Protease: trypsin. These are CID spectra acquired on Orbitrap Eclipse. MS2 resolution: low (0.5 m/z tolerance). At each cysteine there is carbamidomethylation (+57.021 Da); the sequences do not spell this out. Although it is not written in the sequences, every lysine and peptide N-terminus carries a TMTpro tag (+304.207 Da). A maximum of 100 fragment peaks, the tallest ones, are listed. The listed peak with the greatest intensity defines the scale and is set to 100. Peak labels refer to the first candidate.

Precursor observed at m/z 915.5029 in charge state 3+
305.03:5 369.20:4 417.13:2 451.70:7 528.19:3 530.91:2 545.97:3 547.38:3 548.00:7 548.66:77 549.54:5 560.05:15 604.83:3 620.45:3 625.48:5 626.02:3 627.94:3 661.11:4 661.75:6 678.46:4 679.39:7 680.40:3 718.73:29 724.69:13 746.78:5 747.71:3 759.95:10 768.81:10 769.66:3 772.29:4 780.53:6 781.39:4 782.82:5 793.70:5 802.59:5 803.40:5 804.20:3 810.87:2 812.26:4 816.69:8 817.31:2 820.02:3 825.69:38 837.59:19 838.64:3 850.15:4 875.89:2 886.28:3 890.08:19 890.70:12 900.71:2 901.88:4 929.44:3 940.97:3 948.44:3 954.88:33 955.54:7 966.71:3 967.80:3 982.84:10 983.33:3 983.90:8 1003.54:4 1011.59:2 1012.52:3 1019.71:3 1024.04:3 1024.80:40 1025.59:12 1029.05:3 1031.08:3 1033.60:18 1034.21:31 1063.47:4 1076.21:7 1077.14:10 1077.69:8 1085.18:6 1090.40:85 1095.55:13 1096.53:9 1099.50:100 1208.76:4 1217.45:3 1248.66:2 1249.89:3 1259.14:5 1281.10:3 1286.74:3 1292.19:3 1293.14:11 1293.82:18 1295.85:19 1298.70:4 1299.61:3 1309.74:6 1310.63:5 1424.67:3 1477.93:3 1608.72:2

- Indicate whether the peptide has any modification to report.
  No, there is none to report.

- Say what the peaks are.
  548.66 y2 or y7++ | 560.05 b4++ | 679.39 y3 | 680.40 y3 iso1 | 718.73 b7++ | 768.81 b8++ | 780.53 y4 | 781.39 y4 iso1 | 816.69 b9-H2O++ | 825.69 b9++ | 837.59 y5 | 838.64 y5 iso1 | 890.08 b10++ | 954.88 b11++ | 966.71 y6 | 982.84 b12++ | 1024.80 b13-H2O++ | 1033.60 b13++ | 1077.69 y7-H2O | 1090.40 b14-H2O++ | 1095.55 y7 | 1096.53 y7 iso1 | 1099.50 b14++ | 1208.76 y8 | 1249.89 b5 | 1309.74 y9 | 1310.63 y9 iso1 | 1424.67 y10

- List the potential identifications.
  KLMHMADTIEEGTMPK
Match probability: 99%

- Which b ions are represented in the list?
  b4, b5, b7, b8, b9, b10, b11, b12, b13 and b14.

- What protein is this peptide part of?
  Guanine nucleotide-binding protein G(t) subunit alpha-1 (Gnat1, P20612), residues 102 to 117.

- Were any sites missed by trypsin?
  1 (after K1).

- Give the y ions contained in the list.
  y3, y4, y5, y6, y7, y8, y9 and y10.